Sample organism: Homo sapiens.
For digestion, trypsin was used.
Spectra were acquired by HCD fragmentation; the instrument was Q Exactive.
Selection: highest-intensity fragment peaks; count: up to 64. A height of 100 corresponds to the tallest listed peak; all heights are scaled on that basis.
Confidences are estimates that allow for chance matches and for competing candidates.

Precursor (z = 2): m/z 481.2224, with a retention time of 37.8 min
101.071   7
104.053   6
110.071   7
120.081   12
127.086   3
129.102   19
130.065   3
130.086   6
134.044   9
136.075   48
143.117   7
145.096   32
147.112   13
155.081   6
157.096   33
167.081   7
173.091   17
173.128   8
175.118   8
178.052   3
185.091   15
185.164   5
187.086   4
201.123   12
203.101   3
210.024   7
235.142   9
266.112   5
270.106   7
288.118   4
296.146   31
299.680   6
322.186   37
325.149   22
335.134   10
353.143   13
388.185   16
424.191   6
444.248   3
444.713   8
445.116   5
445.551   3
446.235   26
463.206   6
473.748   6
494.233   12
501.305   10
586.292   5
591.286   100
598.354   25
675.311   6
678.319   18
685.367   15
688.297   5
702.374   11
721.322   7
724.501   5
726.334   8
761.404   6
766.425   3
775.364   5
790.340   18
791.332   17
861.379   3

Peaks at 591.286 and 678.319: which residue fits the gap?
The gap equals 87.033 and corresponds to serine (S), which has a residue mass of 87.032.

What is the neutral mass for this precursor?
960.430 Da, obtained as 2 × (m/z − 1.00728).

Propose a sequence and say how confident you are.
EGPSPGDFR
Conf.: high

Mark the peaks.
591.286,y_5
322.186,y_2
296.146,y_5(2+)
678.319,y_6
388.185,y_7(2+)
353.143,b_4-H2O
494.233,y_4
120.081,Imm-F
175.118,y_1
270.106,int. PGD
775.364,y_7
266.112,b_3-H2O

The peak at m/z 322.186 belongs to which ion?
The peak at m/z 322.186 is y_2: the last 2 residues (FR), charge 1+.

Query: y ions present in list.
y1, y2, y4, y5, y6 and y7.

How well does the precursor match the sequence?
The error is +0.1 ppm relative to the theoretical m/z of 481.2223.